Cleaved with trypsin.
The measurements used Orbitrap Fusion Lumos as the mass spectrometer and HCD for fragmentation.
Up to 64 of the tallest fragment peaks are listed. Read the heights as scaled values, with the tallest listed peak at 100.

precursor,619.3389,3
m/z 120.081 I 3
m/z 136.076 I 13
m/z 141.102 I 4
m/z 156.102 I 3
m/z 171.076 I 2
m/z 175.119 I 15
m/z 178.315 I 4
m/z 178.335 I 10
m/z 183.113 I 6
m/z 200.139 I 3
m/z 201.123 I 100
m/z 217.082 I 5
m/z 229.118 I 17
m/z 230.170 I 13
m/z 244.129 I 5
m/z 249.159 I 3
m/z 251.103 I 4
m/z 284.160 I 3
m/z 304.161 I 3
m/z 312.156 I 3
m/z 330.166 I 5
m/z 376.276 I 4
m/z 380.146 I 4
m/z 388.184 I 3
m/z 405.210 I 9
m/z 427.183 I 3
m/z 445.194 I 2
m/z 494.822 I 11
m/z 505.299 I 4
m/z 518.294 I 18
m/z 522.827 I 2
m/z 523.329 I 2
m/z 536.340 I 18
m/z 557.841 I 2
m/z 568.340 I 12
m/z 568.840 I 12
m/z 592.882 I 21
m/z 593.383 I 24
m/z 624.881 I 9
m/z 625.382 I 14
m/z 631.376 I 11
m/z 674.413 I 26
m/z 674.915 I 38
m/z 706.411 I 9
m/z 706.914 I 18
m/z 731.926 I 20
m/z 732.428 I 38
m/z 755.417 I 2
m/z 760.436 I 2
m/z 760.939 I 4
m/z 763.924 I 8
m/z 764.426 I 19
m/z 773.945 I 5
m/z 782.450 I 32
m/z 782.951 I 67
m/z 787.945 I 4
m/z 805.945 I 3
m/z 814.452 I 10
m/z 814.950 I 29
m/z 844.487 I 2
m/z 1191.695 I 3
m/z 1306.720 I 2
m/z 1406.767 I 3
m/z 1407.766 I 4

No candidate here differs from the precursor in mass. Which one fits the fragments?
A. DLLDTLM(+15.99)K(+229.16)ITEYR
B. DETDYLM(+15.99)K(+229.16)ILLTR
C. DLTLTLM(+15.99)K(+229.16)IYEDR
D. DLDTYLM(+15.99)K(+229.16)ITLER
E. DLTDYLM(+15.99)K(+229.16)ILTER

Answer: E, DLTDYLM(+15.99)K(+229.16)ILTER. The matched b and y ions number 3 for A, 1 for B, 5 for C, 11 for D and 14 for E.

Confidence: 0.99
Peak labels: 136.08 is Imm-Y, 175.12 is y1, 201.12 is a2, 229.12 is b2, 230.17 is tag ion, 304.16 is y2, 312.16 is b3-H2O, 330.17 is b3, 380.15 is int TDY, 388.18 is y3-NH3, 405.21 is y3, 427.18 is b4-H2O, 445.19 is b4, 494.82 is y6 2+, 518.29 is y4, 536.34 is y7-CH4SO 2+, 568.34 is y7 2+, 568.84 is y7 2+ iso1, 592.88 is y8-CH4SO 2+, 593.38 is y8-CH4SO 2+ iso1, 624.88 is y8 2+, 625.38 is y8 2+ iso1, 631.38 is y5, 674.41 is y9-CH4SO 2+, 674.92 is y9-CH4SO 2+ iso1, 706.41 is y9 2+, 731.93 is y10-CH4SO 2+, 755.42 is y10-NH3 2+, 763.92 is y10 2+, 782.45 is y11-CH4SO 2+, 814.45 is y11 2+